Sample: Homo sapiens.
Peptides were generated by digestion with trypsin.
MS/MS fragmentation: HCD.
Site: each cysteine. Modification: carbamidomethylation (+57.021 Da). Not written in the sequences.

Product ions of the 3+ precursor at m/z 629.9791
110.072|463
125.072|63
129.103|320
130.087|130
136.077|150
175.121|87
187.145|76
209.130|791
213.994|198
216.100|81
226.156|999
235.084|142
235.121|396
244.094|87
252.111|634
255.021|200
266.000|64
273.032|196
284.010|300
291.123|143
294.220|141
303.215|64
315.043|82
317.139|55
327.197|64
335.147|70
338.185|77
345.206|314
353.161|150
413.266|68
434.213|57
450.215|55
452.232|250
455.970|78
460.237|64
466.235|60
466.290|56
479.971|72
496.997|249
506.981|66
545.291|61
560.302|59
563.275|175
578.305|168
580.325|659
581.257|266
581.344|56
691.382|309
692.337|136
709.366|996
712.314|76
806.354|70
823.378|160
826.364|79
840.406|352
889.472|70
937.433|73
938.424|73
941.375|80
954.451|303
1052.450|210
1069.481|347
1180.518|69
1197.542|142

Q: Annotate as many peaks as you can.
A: 110.072 (imm(H)) | 129.103 (y1-H2O+) | 130.087 (y1-NH3+) | 136.077 (imm(Y)) | 209.130 (b2-NH3+) | 216.100 (int(NT)) | 226.156 (b2+) | 235.121 (int(PH)) | 244.094 (int(QD)) | 252.111 (int(HN)) | 303.215 (y2+) | 335.147 (int(HNT-H2O)) | 345.206 (b3-H2O+) | 353.161 (int(HNT)) | 450.215 (int(PHNT)) | 460.237 (b4-NH3+) | 560.302 (b5-H2O+) | 578.305 (b5+) | 580.325 (y4+) | 691.382 (b6+) | 692.337 (y5-NH3+) | 709.366 (y5+) | 823.378 (y6-NH3+) | 840.406 (y6+) | 937.433 (y7-NH3+) | 954.451 (y7+) | 1052.450 (y8-NH3+) | 1069.481 (y8+) | 1180.518 (y9-NH3+) | 1197.542 (y9+)

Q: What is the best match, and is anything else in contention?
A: KPHNTIQDNMENYRK
Conf.: 0.99